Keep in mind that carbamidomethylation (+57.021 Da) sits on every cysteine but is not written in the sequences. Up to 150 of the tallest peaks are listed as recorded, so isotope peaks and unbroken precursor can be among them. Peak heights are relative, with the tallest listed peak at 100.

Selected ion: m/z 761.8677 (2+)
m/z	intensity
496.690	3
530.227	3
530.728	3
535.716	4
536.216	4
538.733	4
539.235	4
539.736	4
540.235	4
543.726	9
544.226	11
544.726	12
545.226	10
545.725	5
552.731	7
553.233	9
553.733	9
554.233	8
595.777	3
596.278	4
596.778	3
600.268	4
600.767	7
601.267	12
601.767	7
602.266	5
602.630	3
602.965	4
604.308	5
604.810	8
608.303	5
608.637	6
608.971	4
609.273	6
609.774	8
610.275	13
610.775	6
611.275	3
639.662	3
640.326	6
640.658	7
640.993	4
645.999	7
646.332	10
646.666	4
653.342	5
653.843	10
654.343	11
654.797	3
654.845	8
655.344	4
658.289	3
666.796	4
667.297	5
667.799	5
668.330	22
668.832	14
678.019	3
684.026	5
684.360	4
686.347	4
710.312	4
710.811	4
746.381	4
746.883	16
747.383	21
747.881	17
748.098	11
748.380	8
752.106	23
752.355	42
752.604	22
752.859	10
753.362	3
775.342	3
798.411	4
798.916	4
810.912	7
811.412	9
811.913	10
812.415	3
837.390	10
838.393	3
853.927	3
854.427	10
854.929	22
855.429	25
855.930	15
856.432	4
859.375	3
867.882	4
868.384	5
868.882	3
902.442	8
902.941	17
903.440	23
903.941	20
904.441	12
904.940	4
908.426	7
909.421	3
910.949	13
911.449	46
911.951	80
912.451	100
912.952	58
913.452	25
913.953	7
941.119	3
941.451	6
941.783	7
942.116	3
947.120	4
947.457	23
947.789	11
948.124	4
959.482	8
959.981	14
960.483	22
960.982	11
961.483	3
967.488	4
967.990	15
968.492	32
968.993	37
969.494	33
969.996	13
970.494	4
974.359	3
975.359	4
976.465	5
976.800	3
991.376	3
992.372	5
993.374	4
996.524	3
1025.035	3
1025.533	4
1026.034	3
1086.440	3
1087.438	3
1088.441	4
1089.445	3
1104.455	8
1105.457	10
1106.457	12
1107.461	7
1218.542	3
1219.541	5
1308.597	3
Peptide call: TISANQAGSYNFIH
Certainty: 60%
Other candidates: none of these (confidence 40%)
Peak assignments:
y7 837.390
y8 908.426
y12 1308.597
y12(2+) 654.797
b7 686.347
b7-H2O 668.330
y7 iso1 838.393
y8 iso1 909.421

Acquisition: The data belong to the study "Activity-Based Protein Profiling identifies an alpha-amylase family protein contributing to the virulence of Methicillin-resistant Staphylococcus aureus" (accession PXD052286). Material from Staphylococcus aureus was analysed. Sample details: strain: USA300 JE2; material: cells; medium: tryptic soy agar with 100 mM MgCl2; time: 24 h growth; extract: streptavidin enrichment of probe-labelled proteins. Protein cleavage by trypsin. Instrument and fragmentation method: LTQ Orbitrap, CID.